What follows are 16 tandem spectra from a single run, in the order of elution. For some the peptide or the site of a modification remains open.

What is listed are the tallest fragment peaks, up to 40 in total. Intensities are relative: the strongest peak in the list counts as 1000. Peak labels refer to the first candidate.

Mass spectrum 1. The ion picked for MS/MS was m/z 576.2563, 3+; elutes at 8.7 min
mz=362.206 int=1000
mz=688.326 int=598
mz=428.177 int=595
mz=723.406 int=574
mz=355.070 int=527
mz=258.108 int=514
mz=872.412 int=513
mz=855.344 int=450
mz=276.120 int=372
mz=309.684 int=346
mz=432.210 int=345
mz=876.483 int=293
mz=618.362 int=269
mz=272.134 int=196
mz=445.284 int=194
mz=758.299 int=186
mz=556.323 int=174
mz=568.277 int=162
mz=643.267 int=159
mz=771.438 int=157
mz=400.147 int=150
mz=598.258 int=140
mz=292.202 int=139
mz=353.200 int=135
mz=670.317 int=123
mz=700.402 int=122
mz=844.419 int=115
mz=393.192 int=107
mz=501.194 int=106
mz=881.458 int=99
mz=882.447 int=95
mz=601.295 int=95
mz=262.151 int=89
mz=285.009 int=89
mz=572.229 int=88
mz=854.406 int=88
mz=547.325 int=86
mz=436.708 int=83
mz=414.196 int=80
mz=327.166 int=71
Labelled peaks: 400.147 y3 +HED, 501.194 y4 +T, 572.229 y5 +A, 643.267 y6 +A, 758.299 y7 +D, 855.344 y8 +P, 428.177 y8 2+, 601.295 b5, 688.326 b6 +S, 393.192 b7 2+ +P, 872.412 b8 +S, 436.708 b8 2+, 670.317 b6-H2O, 854.406 b8-H2O, 844.419 a8, 258.108 internal DAA
Likeliest peptide: TVRDESPSPDAATHED
Certainty: 0.99
Modified residues: none; Explained intensity: 41%; Bond coverage: 9 of 15; Precursor neutral mass: 1725.747 Da

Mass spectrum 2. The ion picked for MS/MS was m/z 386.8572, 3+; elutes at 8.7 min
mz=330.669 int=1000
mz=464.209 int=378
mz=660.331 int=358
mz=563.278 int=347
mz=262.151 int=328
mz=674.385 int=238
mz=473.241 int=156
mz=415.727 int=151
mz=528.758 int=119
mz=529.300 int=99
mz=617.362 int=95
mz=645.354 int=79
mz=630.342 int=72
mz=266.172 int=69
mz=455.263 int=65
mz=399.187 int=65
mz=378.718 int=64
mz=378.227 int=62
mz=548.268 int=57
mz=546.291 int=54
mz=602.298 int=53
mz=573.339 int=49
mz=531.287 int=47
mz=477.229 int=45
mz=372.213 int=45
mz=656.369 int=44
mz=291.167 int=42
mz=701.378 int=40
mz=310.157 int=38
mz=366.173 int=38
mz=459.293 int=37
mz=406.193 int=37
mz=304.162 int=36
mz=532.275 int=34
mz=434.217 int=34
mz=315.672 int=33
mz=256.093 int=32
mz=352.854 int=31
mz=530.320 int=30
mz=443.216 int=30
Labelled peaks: 529.300 y2 +K(bio)R, 630.342 y3 +T, 315.672 y3 2+, 701.378 y4 +A
Likeliest peptide: LGDDGATK(bio)R
Certainty: 0.40
Precursor neutral mass: 1157.550 Da

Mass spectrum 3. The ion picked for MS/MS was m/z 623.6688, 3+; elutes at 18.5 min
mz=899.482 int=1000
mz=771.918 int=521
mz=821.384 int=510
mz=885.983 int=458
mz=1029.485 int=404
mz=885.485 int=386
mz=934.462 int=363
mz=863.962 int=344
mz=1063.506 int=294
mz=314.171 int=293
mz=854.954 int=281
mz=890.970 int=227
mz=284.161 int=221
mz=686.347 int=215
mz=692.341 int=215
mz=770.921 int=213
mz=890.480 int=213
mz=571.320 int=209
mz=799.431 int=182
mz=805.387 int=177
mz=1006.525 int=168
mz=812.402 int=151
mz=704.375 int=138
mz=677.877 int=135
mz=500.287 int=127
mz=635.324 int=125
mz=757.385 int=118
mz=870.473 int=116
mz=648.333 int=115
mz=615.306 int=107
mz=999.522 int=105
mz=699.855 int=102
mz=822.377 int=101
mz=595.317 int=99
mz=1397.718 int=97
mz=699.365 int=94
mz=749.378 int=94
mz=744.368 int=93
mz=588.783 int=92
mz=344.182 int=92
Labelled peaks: 885.485 y8, 870.473 y16 2+, 799.431 b15 2+
Likeliest peptide: ELLTQATVQEKPASTRP
Certainty: 0.15
Other contenders: AVEDAKAVAGM(cam)AVVLDPR (confidence 0.10)
Precursor neutral mass: 1867.985 Da

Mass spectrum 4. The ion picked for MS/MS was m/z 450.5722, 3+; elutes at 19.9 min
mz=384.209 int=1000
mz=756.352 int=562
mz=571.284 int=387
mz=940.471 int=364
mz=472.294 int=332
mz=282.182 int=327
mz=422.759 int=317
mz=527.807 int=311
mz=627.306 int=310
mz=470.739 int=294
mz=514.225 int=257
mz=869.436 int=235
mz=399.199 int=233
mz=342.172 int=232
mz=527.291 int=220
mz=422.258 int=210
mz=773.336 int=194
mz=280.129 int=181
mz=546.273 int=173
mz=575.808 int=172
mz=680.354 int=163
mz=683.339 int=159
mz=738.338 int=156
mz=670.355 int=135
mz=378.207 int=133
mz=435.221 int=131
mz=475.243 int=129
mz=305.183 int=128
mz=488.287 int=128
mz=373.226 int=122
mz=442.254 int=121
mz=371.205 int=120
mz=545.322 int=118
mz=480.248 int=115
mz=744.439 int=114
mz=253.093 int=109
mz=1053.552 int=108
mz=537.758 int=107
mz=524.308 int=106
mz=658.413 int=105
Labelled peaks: 305.183 y3 +TGK, 680.354 y6 +FEV, 571.284 b5, 670.355 b6 +V
Likeliest peptide: RVADEVFEVTGK
Certainty: 0.20
Other contenders: STRIEPAGGASFR with an M+1 precursor (confidence 0.10)
Precursor neutral mass: 1348.695 Da

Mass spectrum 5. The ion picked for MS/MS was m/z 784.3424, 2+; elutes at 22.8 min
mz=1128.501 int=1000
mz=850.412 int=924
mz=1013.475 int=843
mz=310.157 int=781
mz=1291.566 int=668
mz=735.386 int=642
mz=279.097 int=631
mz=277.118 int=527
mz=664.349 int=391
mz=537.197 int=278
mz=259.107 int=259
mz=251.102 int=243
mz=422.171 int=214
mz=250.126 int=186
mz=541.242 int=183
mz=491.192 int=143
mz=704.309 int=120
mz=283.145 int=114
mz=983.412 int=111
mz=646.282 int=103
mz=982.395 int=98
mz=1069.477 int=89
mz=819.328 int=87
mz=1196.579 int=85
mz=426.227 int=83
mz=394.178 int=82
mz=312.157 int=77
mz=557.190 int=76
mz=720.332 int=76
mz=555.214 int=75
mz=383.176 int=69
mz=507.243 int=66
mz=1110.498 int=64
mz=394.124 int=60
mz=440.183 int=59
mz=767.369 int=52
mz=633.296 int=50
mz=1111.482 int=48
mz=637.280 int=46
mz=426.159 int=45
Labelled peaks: 664.349 y3 +K(bio)YK, 735.386 y4 +A, 850.412 y5 +D, 1013.475 y6 +Y, 507.243 y6 2+, 1128.501 y7 +D, 1291.566 y8 +Y, 646.282 y8 2+, 277.118 b2 +EF, 440.183 b3 +Y, 555.214 b4 +D, 1110.498 y7-H2O, 1111.482 y7-NH3, 637.280 y8-H2O 2+, 259.107 b2-H2O, 422.171 b3-H2O, 537.197 b4-H2O, 251.102 internal YD-CO, 279.097 internal YD, 394.124 internal DYD, 541.242 internal DAK(bio), 557.190 internal YDYD, 704.309 internal YDAK(bio)
Likeliest peptide: EFYDYDAK(bio)YK
Certainty: 0.90
Modified residues: biotinylation on K8; Explained intensity: 77%; Bond coverage: 6 of 9; Precursor neutral mass: 1566.670 Da

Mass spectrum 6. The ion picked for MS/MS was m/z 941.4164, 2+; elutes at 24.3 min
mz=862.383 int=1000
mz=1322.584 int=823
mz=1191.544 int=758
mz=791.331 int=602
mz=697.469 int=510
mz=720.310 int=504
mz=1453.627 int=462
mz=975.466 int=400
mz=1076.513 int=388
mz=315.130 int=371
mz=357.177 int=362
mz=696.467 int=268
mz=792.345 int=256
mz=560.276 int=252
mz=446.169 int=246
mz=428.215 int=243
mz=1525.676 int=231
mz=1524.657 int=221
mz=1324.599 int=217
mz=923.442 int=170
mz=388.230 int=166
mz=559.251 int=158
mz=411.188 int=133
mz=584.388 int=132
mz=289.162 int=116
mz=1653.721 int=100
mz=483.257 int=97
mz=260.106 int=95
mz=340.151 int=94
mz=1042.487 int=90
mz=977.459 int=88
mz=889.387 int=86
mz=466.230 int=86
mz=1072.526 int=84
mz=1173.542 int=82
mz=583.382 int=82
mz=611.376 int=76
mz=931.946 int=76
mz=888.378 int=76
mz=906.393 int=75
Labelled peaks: 289.162 y2 +NR, 388.230 y3 +V, 560.276 y5 +GD, 720.310 y6 +C(cam), 862.383 y8 +AA, 975.466 y9 +L, 1076.513 y10 +T, 1191.544 y11 +D, 1322.584 y12 +M, 1453.627 y13 +M, 1524.657 y14 +A, 1653.721 y15 +E, 357.177 b3 +INE, 428.215 b4 +A, 559.251 b5 +M, 1173.542 y11-H2O, 340.151 b3-NH3, 411.188 b4-NH3, 315.130 internal NEA, 446.169 internal NEAM
Likeliest peptide: INEAMMDTLAAC(cam)GDVNR with an M+1 precursor
Certainty: 0.99
Modified residues: carbamidomethylation on C12; Explained intensity: 67%; Bond coverage: 12 of 16; Precursor neutral mass: 1880.818 Da (M+1 peak)

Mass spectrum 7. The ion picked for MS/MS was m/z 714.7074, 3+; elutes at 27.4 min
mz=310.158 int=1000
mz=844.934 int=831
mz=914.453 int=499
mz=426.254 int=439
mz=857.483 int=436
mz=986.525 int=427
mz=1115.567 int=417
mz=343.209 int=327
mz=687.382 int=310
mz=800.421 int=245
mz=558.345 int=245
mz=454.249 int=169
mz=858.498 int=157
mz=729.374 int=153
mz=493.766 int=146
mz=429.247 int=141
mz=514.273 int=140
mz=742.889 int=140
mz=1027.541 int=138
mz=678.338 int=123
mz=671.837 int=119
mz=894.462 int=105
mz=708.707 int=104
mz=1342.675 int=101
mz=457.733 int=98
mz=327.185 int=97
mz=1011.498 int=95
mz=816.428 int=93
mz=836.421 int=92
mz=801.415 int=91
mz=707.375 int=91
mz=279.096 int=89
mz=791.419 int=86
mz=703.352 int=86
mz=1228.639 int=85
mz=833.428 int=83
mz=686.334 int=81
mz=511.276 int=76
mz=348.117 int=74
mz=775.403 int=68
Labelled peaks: 343.209 y3 +PAR, 558.345 y5 +SK, 687.382 y6 +E, 857.483 y8 +GL, 429.247 y8 2+, 986.525 y9 +E, 493.766 y9 2+, 1115.567 y10 +E, 1228.639 y11 +I, 1342.675 y12 +N, 707.375 y13 2+ +A, 742.889 y14 2+ +A, 816.428 y15 2+ +F, 844.934 y16 2+ +G, 894.462 y17 2+ +V, 454.249 b2 +K(bio)V, 511.276 b3 +G, 729.374 b5 +FA, 800.421 b6 +A, 914.453 b7 +N, 457.733 b7 2+, 1027.541 b8 +I, 514.273 b8 2+, 671.837 b11 2+ +EEG, 327.185 a1, 426.254 a2, 708.707 parent-H2O 3+
Likeliest peptide: K(bio)VGFAANIEEGLESKPAR
Certainty: 0.85
Modified residues: biotinylation on K1; Explained intensity: 74%; Bond coverage: 14 of 17; Precursor neutral mass: 2141.100 Da

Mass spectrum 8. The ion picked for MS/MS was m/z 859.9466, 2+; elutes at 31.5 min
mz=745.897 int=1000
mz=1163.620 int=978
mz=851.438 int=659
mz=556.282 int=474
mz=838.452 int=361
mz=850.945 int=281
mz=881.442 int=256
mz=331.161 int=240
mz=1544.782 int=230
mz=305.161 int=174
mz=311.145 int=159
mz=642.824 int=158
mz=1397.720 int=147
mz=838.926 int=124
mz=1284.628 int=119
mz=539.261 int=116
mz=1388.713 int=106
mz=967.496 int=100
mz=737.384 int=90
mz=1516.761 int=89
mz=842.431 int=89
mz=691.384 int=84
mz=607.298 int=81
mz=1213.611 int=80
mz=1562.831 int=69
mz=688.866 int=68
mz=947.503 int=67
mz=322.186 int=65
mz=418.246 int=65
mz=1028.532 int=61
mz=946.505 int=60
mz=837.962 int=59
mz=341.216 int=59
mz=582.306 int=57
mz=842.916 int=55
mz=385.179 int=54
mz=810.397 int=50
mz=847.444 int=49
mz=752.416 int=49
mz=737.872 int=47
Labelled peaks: 322.186 y2 +FR, 691.384 y6, 838.452 y7 +F, 967.496 y8 +E, 1163.620 y10 +PV, 582.306 y10 2+, 688.866 y12 2+ +GR, 745.897 y13 2+ +N, 556.282 b5, 752.416 b7 +PV, 881.442 b8 +E, 1028.532 b9 +F, 1213.611 b11 +GQ, 607.298 b11 2+, 1284.628 b12 +A, 642.824 b12 2+, 1397.720 b13 +L, 1544.782 b14 +F, 305.161 y2-NH3, 418.246 y3-NH3, 737.384 y13-NH3 2+, 539.261 b5-NH3, 850.945 parent-H2O 2+, 851.438 parent-NH3 2+
Likeliest peptide: VENGRPVEFGQALFR
Certainty: 0.90
Modified residues: none; Explained intensity: 81%; Bond coverage: 10 of 14; Precursor neutral mass: 1717.879 Da

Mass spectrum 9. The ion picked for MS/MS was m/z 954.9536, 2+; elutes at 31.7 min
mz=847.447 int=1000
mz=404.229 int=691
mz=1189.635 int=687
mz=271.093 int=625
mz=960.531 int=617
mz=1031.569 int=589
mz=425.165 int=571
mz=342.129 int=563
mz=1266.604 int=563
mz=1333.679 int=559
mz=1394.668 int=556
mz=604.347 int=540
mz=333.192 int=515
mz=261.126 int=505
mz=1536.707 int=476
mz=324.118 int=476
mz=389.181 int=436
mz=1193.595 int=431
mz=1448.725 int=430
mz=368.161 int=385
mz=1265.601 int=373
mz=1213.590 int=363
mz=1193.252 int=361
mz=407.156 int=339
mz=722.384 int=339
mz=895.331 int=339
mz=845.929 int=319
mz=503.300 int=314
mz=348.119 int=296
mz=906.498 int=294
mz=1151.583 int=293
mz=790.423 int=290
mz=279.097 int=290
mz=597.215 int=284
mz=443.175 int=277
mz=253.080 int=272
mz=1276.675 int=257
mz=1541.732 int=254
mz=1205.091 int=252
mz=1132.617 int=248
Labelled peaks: 722.384 y6, 906.498 y8 +AL, 1265.601 y11 +DDE, 368.161 b3 +FGY, 1266.604 y11 M+1
Likeliest peptide: FGYFQDDEALALEAYR with an M+1 precursor
Certainty: 0.70
Precursor neutral mass: 1907.893 Da (M+1 peak)

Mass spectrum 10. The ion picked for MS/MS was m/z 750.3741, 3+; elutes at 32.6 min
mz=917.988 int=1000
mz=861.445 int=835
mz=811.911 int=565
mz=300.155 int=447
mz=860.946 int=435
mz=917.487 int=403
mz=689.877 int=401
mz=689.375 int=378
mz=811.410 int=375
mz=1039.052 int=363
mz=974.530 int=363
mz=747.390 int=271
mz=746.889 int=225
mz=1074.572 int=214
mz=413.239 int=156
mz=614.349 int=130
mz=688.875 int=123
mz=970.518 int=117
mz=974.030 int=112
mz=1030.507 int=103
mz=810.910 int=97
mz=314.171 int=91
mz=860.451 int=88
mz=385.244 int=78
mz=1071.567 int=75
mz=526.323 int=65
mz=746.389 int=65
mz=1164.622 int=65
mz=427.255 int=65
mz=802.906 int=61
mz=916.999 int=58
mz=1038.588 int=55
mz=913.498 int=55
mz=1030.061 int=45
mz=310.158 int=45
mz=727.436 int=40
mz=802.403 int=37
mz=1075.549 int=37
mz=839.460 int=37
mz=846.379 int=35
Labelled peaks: 614.349 y6, 727.436 y7 +L, 913.498 y9 +GE, 970.518 y10 +G, 1071.567 y11 +T, 846.379 b6, 1030.507 b8 +AL
Likeliest peptide: YK(bio)AAADALFTGGELPEGLAK with an M+1 precursor
Certainty: 0.40
Precursor neutral mass: 2248.100 Da (M+1 peak)

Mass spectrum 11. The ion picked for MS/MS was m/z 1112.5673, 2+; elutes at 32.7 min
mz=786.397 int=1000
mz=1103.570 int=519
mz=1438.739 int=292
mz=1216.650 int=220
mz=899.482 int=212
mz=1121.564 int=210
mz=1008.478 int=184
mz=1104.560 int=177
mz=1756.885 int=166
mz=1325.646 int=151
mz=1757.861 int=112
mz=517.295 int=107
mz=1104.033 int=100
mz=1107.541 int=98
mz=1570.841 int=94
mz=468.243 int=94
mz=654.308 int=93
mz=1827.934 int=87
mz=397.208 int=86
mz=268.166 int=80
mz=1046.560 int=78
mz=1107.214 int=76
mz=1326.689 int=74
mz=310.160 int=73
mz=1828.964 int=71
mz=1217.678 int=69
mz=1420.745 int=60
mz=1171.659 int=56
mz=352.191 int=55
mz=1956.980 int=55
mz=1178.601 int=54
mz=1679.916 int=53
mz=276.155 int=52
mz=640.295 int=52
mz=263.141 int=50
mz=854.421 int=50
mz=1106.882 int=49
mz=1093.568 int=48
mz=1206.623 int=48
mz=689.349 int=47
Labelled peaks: 276.155 y2 +EK, 517.295 y4 +LQ, 689.349 y6 +GD, 786.397 y7 +P, 899.482 y8 +L, 1046.560 y9 +F, 1103.570 y10 +G, 1216.650 y11 +L, 1570.841 y12 +K(bio), 1756.885 y14 +GE, 1827.934 y15 +A, 1956.980 y16 +E, 268.166 b3 +PAV, 397.208 b4 +E, 468.243 b5 +A, 654.308 b7 +GE, 1008.478 b8 +K(bio), 1121.564 b9 +L, 1178.601 b10 +G, 1325.646 b11 +F, 1438.739 b12 +L, 854.421 b15 2+ +PGD, 1420.745 b12-H2O, 1093.568 a9, 640.295 internal PGDLQE
Likeliest peptide: PAVEAGEK(bio)LGFLPGDLQEK
Certainty: 0.90
Modified residues: biotinylation on K8; Explained intensity: 78%; Bond coverage: 12 of 18; Precursor neutral mass: 2223.120 Da

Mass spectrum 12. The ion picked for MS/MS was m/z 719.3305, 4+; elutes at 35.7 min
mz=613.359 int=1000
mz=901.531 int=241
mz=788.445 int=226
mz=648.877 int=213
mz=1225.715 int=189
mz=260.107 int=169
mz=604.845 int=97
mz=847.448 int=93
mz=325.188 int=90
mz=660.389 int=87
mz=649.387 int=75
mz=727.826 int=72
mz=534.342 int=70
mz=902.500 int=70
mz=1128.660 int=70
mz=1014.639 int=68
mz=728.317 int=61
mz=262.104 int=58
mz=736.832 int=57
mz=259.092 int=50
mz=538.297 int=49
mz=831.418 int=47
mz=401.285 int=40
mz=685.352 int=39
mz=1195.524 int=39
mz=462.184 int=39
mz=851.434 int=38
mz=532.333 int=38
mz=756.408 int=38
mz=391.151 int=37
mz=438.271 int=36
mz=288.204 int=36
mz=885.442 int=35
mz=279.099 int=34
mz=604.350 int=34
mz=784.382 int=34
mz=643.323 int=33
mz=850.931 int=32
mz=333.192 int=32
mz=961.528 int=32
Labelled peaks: 262.104 y2 +NE, 831.418 y7, 260.107 b2 +MQ, 391.151 b3 +M, 462.184 b4 +A, 736.832 b14 2+, 685.352 y6-NH3, 885.442 y8-NH3, 727.826 b14-H2O 2+, 728.317 b14-NH3 2+
Likeliest peptide: MQMALESVDHTAASIEEEAEKIQANE
Certainty: 0.60
Precursor neutral mass: 2873.293 Da

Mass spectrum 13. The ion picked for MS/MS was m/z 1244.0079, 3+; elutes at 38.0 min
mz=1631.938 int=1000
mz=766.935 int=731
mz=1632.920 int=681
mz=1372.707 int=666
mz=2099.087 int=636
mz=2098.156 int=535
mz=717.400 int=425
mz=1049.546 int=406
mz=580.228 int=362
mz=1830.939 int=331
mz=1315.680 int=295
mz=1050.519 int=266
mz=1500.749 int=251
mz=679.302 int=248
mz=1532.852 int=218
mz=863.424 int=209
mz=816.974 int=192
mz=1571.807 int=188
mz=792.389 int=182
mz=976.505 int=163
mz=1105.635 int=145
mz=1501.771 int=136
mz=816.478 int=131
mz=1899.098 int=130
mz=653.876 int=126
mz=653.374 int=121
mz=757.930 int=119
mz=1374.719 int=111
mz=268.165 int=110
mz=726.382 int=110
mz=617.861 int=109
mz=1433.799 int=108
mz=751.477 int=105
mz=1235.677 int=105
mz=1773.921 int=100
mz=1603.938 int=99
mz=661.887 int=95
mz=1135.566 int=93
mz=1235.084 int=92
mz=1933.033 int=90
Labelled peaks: 580.228 y5, 679.302 y6 +V, 792.389 y7 +I, 863.424 y8 +A, 976.505 y9 +L, 1315.680 y12 +PEL, 1372.707 y13 +G, 1500.749 y14 +Q, 1571.807 y15 +A, 1773.921 y17 +TT, 1830.939 y18 +G, 1049.546 y21 2+ +PAV, 751.477 b7, 617.861 b9 2+ +K(bio)E, 653.374 b10 2+ +A, 1433.799 b11 +Q, 717.400 b11 2+, 1532.852 b12 +V, 766.935 b12 2+, 1631.938 b13 +V, 816.478 b13 2+, 1899.098 b16 +PAV, 757.930 b12-H2O 2+, 1603.938 a13, 268.165 internal VPA, 653.876 b10 2+ M+1, 816.974 b13 2+ M+1
Likeliest peptide: VTVRPVVK(bio)EAQVVPAVGTTAQGPELLAIVGMGC(cam)R with an M+1 precursor
Certainty: 0.90
Modified residues: biotinylation on K8 and carbamidomethylation on C33; Explained intensity: 70%; Bond coverage: 17 of 33; Precursor neutral mass: 3729.002 Da (M+1 peak)

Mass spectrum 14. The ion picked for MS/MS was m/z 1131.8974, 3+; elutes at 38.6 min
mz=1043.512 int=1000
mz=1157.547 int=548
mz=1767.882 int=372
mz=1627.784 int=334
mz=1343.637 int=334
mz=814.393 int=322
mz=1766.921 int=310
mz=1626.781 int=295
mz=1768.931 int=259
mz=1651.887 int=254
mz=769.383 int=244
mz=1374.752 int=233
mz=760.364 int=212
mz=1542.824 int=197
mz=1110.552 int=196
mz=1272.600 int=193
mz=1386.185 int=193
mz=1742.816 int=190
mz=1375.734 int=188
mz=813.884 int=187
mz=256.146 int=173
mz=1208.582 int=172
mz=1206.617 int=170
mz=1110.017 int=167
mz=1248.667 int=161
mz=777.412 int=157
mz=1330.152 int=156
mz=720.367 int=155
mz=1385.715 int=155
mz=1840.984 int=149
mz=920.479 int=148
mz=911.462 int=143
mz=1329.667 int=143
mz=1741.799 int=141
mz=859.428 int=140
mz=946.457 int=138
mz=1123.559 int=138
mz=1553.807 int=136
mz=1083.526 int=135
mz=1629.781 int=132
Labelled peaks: 760.364 y7, 859.428 y8 +V, 946.457 y9 +S, 1043.512 y10 +P, 1157.547 y11 +N, 1343.637 y12 +W, 1626.781 y14 +PW, 813.884 y14 2+, 1741.799 y15 +D, 720.367 b15 2+, 1651.887 b17 +LV, 1766.921 b18 +D, 1627.784 y14 M+1, 1742.816 y15 M+1
Likeliest peptide: AGATGLNLTAADHVFLVDPWWNPSVEAQAADR with an M+1 precursor
Certainty: 0.90
Modified residues: none; Explained intensity: 47%; Bond coverage: 9 of 31; Precursor neutral mass: 3392.670 Da (M+1 peak)

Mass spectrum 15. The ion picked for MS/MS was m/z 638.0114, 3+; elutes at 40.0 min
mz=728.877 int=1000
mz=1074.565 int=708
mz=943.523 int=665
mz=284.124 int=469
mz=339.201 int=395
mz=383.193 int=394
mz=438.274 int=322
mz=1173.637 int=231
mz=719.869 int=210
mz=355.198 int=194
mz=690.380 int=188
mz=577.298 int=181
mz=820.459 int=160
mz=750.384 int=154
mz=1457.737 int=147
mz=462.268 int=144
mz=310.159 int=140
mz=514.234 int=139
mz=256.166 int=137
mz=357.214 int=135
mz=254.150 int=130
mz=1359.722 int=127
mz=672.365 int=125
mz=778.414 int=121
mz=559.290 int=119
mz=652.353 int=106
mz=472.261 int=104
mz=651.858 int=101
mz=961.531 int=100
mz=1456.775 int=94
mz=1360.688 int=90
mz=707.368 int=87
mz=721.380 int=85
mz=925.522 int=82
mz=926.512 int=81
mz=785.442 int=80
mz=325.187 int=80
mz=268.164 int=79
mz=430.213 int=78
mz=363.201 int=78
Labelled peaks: -
Likeliest peptide: unidentified
Precursor neutral mass: 1911.012 Da

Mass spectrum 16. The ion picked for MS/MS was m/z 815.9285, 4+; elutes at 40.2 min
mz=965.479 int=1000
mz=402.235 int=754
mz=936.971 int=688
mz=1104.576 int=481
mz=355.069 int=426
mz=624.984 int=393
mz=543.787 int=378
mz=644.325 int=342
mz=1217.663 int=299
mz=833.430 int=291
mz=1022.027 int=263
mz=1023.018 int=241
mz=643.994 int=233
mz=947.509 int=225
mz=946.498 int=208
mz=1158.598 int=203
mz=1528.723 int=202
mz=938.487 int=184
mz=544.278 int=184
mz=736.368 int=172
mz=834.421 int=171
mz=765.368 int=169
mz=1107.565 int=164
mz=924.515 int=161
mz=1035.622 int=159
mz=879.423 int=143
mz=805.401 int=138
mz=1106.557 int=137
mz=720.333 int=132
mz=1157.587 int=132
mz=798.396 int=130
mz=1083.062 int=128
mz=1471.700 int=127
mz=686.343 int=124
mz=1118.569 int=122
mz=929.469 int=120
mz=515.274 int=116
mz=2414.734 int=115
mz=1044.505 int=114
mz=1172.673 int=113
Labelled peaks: 402.235 y4, 936.971 y18 2+, 624.984 y18 3+, 965.479 y19 2+ +G, 643.994 y19 3+, 1022.027 y20 2+ +L, 1157.587 y23 2+ +TGL, 720.333 b6, 833.430 b7 +L, 946.498 b8 +I, 1104.576 b10 +TG, 1217.663 b11 +L, 879.423 y17-H2O 2+, 929.469 b8-NH3, 644.325 y19 3+ M+1, 947.509 b8 M+1
Likeliest peptide: FPEAQFLITGLLGPGSNAHGPNEFLHIPTGK with an M+1 precursor
Certainty: 0.90
Modified residues: none; Explained intensity: 58%; Bond coverage: 8 of 30; Precursor neutral mass: 3259.685 Da (M+1 peak)

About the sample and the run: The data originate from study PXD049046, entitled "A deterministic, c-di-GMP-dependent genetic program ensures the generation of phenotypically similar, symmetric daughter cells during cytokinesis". The origin of the sample is Myxococcus xanthus. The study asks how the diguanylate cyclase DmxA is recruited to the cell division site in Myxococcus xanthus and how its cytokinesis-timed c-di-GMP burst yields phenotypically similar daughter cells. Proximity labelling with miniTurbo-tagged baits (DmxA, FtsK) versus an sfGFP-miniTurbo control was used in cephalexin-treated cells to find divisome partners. Sample conditions: material: cells; treatment: biotin 100 µM and cephalexin 35 µg/ml; time: 4 h; medium: 1% CTT liquid medium; extract: streptavidin enrichment of biotinylated proteins, on-bead tryptic digest. For digestion, trypsin was used. The peptide ions were fragmented by HCD; the mass spectrometer was Orbitrap Exploris 480.